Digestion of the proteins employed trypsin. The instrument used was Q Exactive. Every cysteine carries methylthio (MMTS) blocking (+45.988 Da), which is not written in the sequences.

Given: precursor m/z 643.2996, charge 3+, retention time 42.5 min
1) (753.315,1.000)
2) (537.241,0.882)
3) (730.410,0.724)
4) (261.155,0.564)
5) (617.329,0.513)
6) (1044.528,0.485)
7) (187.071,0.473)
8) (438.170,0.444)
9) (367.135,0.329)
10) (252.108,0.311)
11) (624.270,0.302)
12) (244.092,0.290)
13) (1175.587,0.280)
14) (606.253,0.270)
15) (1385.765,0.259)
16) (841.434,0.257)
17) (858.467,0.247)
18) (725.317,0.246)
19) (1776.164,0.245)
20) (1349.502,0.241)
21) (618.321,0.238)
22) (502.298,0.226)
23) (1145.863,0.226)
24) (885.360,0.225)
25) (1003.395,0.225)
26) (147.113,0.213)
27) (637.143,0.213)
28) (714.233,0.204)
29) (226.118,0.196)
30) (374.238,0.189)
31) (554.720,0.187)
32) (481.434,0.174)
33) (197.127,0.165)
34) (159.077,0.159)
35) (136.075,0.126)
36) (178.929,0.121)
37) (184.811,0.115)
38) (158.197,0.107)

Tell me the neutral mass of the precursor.
The m/z less the proton mass (1.00728), all multiplied by 3, is 1926.877 Da.

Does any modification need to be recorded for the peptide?
No, there is none to report.

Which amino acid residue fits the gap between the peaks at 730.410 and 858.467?
Gap 128.057: glutamine (Q), residue mass 128.059.

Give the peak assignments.
y1 147.113
y2 261.155
y3 374.238
y4 502.298
y5 617.329
y6 730.410
y7 858.467
y9 1044.528
y10 1175.587
b2 252.108
b3 367.135
b4 438.170
b5 537.241
b6 624.270
b7 753.315
y7-NH3 841.434
b6-H2O 606.253
a7 725.317
int(DA-CO) 159.077
int(DA) 187.071
int(DQ) 244.092

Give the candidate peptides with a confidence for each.
HNDAVSEMGEQIDQLNK [99%]

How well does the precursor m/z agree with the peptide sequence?
The error is +1.5 ppm, given a calculated m/z of 643.2987.

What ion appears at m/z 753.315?
mz=753.315; ion=b7; description=the first 7 residues (HNDAVSE), charge 1+

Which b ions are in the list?
b2, b3, b4, b5, b6 and b7.

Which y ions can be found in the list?
y1, y2, y3, y4, y5, y6, y7, y9 and y10.